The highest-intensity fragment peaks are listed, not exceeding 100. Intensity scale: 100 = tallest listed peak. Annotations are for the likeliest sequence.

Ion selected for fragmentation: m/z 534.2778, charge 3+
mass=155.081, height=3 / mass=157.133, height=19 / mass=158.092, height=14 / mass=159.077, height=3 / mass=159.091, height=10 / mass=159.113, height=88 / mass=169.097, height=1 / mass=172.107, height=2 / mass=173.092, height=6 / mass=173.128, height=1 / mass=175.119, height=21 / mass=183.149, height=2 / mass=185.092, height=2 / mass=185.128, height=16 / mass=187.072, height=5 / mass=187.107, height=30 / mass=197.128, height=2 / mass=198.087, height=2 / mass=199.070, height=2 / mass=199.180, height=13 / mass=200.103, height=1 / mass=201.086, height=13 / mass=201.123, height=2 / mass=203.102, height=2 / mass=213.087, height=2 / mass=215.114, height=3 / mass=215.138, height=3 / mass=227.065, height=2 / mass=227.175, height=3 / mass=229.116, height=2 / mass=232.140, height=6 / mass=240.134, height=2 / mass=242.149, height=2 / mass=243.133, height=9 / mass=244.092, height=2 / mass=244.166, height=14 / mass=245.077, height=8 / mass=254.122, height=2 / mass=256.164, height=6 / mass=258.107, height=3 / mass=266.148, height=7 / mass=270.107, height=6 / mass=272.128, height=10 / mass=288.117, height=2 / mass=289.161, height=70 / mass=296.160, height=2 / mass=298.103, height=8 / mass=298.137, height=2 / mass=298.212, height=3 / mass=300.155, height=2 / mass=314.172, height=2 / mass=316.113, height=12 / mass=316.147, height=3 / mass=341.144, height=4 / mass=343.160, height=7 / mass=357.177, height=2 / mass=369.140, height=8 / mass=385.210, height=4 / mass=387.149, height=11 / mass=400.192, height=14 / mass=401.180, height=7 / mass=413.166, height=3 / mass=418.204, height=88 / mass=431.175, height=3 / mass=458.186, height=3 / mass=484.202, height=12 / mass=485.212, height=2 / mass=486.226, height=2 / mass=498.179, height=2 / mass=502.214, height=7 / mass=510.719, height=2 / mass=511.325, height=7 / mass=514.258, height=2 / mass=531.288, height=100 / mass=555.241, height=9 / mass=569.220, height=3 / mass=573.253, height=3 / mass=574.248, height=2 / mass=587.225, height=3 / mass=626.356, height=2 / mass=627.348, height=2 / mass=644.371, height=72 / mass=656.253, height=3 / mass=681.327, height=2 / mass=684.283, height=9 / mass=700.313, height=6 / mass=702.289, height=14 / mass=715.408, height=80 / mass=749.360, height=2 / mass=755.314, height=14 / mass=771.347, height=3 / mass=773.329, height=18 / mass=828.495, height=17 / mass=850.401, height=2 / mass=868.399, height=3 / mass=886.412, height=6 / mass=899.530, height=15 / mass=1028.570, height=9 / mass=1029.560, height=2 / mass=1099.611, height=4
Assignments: int(AL-CO) 157.133, y1-NH3 158.092, int(DA-CO) 159.077, a2 159.113, b2-H2O 169.097, int(AE-CO) 173.092, y1 175.119, int(AL) 185.128, int(DA) 187.072, b2 187.107, int(LL-CO) 199.180, int(AE) 201.086, int(VE-CO) 201.123, y2-NH3 215.114, int(LE-CO) 215.138, int(ED-H2O) 227.065, int(LL) 227.175, int(VE) 229.116, y2 232.140, int(LE) 243.133, int(EGG) 244.092, int(ED) 245.077, int(ALA) 256.164, int(DAA) 258.107, y5(2+) 266.148, y3 289.161, int(EAL-H2O) 296.160, int(EDA-H2O) 298.103, b3-H2O 298.137, int(LAL) 298.212, int(LEG) 300.155, int(EAL) 314.172, int(EDA) 316.113, b3 316.147, int(AAEA) 343.160, int(LEGG) 357.177, int(AEAL) 385.210, int(EDAA) 387.149, y4-H2O 400.192, y4-NH3 401.180, b4-H2O 413.166, y4 418.204, b4 431.175, b5-H2O 484.202, b5 502.214, y5-NH3 514.258, y5 531.288, b6-H2O 555.241, b6 573.253, y6-H2O 626.356, y6-NH3 627.348, y6 644.371, b7-H2O 684.283, b7 702.289, y7 715.408, b8-H2O 755.314, b8 773.329, y8 828.495, b9-H2O 868.399, b9 886.412, y9 899.530, y10 1028.570, y11 1099.611
Putative IDs:
1. SVEDAAEALALLEGGR (prob. 99%)
Formula: C67H113N19O26; Bond coverage: 14 of 15; Protein match: Amidase family protein (SPO3418, Q5LMZ4); Neutral mass: 1599.812 Da

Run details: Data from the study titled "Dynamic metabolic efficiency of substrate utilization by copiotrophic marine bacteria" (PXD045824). The study's record names Alteromonas macleodii and Ruegeria pomeroyi DSS-3. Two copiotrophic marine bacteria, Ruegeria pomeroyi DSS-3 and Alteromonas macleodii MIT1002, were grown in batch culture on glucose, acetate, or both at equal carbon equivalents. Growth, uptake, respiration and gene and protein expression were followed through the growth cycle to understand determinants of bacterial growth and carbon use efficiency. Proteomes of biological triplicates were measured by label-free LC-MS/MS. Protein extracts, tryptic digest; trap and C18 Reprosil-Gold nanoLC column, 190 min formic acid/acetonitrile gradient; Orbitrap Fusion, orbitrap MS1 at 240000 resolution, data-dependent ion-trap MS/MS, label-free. Recorded for this sample: strain: DSS-3; material: cells; medium: acetate. The proteins were cleaved with trypsin. What were the spectra measured on? Orbitrap Fusion.